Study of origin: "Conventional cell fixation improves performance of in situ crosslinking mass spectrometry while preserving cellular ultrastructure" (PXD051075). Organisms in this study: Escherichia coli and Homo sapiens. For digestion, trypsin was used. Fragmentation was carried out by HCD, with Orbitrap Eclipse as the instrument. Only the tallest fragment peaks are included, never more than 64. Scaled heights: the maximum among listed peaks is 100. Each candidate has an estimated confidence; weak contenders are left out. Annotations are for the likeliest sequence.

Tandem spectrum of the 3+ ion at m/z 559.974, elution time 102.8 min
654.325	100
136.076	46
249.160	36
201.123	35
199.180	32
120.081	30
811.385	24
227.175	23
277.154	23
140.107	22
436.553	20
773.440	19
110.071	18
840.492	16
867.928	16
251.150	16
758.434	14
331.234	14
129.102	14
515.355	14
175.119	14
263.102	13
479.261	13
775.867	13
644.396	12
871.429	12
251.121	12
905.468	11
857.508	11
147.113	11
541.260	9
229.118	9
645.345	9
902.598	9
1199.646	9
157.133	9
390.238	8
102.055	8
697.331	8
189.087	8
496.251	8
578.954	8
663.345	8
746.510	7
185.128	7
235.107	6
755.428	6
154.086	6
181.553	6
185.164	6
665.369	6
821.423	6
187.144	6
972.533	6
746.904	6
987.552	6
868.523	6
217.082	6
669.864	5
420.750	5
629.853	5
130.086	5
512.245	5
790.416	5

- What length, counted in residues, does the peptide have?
  Residue count: 13.

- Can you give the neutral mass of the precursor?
  By the relation M = (m/z − 1.00728) × 3, M is 1676.900 Da.

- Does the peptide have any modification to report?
  Yes, namely propionylation on K11 and propionylation on K12.

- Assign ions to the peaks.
  147.113 y1; 331.234 y2; 515.355 y3; 644.396 y4; 773.440 y5; 1199.646 y9; 229.118 b2; 479.261 b4; 663.345 b6; 905.468 b8; 129.102 y1-H2O; 130.086 y1-NH3; 755.428 y5-H2O; 201.123 a2; 102.055 immonium E; 110.071 immonium H

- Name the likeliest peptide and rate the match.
  DLLHPSLEEEK(prop)K(prop)K
Confidence: highly likely, 90%

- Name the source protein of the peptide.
  Ribosomal protein eS27-like (RPS27L, Q71UM5, Homo sapiens), residues 6 to 18.

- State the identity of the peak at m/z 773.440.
  Identity of m/z 773.440: y5 - the last 5 residues (EEKKK), charge 1+.